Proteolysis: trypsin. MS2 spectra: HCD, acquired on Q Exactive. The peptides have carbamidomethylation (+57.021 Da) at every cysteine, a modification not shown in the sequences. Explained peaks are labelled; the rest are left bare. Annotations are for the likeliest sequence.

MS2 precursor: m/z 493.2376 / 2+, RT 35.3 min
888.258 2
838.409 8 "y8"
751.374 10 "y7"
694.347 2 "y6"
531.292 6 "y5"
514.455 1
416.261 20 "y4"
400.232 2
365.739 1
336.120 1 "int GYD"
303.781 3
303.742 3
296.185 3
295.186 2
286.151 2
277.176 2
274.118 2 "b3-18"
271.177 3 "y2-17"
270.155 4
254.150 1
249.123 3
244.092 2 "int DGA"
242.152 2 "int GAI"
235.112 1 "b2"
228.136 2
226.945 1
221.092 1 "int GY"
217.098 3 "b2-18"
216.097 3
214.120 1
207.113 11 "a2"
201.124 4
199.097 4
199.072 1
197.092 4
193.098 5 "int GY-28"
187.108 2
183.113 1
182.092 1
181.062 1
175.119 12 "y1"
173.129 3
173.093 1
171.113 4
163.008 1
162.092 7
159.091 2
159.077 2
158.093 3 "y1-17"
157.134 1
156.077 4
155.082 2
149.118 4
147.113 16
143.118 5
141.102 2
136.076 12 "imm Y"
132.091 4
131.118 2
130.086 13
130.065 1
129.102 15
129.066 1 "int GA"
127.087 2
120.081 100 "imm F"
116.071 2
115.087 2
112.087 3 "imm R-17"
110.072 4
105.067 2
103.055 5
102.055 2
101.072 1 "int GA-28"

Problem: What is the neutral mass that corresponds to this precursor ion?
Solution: Mass (neutral) 984.461 Da, computed as (m/z − 1.00728) × 2.

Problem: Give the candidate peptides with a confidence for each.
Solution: FSGYDGAIR
P(correct): 90%